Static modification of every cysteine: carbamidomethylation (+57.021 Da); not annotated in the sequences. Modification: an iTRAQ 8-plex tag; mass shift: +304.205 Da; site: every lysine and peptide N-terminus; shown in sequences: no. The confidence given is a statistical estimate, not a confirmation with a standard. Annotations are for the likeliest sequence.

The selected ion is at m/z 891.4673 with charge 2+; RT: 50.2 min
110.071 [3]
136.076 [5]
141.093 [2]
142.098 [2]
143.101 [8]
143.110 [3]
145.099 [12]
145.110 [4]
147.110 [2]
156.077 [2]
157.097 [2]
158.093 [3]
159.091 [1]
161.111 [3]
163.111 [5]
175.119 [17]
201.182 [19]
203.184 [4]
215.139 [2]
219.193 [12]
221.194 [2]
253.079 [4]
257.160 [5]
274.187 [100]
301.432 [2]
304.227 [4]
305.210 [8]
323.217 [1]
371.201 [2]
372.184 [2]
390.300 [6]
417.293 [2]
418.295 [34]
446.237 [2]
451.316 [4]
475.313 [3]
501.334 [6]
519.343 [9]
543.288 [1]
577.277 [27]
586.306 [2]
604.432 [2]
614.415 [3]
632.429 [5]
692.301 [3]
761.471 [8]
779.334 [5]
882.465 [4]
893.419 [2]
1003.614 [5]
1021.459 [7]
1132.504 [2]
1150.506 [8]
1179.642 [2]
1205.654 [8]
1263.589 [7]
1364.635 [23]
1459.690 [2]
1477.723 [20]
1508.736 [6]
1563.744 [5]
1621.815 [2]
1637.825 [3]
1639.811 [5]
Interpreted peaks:
158.093  y1-NH3
175.119  y1
215.139  internal TL
257.160  y2-NH3
274.187  y2
305.210  tag ion
371.201  y3-H2O
372.184  y3-NH3
390.300  a1
418.295  b1
446.237  y4
501.334  b2-H2O
519.343  b2
577.277  y5
604.432  a3
614.415  b3-H2O
632.429  b3
692.301  y6
761.471  b4
779.334  y7
882.465  precursor-H2O^2+
1021.459  y9
1132.504  y10-H2O
1150.506  y10
1205.654  b8
1263.589  y11
1364.635  y12
1508.736  b11
Proposed sequence: LTLEEISDMGDVR - firm
Modifications: only the fixed ones
Explained intensity: 66%
Bond coverage: 10 of 12
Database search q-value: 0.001
Protein match: Calcium uniporter protein (C7M84_018834, A0A423SGC1)
Protein positions: 92-104
Residues whose order the peaks leave open: E5-I6, G10-D11

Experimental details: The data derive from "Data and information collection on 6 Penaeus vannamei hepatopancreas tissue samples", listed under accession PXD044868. The sample was obtained from Penaeus vannamei. The sample: material: hepatopancreas; treatment: white spot syndrome virus infection; time: 12 h post infection. Digestion was done with trypsin. Mass spectrometer used: Q Exactive HF.